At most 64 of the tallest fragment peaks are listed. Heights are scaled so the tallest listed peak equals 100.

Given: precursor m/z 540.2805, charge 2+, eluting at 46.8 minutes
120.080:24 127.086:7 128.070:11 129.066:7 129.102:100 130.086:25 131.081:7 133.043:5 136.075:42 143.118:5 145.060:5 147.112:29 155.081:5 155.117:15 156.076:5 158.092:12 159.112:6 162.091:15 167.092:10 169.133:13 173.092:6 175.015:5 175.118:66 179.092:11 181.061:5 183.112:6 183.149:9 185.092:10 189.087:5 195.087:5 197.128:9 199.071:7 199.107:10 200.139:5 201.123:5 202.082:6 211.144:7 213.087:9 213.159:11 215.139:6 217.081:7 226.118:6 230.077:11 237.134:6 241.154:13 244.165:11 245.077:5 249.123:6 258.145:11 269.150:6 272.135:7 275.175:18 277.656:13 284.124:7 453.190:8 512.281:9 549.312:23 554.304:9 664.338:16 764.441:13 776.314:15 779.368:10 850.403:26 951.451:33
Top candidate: KTADDFLNR
Reliability: very high, 99%
Mods: none
Bond coverage: 6 of 8
Taxon: Homo sapiens
Residues whose order the peaks leave open: F6-N8
Peak labels: 120.08 -> imm(F) | 158.09 -> y1-17 | 175.12 -> y1 | 272.14 -> y2-17 | 549.31 -> y4 | 664.34 -> y5 | 779.37 -> y6 | 850.40 -> y7 | 951.45 -> y8

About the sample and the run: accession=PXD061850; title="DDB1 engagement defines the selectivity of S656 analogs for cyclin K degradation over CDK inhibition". The sample derives from Homo sapiens. Recorded for this sample: strain: OCI-AML5; material: cells. Protease used: trypsin. Instrument: Q Exactive HF; fragmentation: HCD.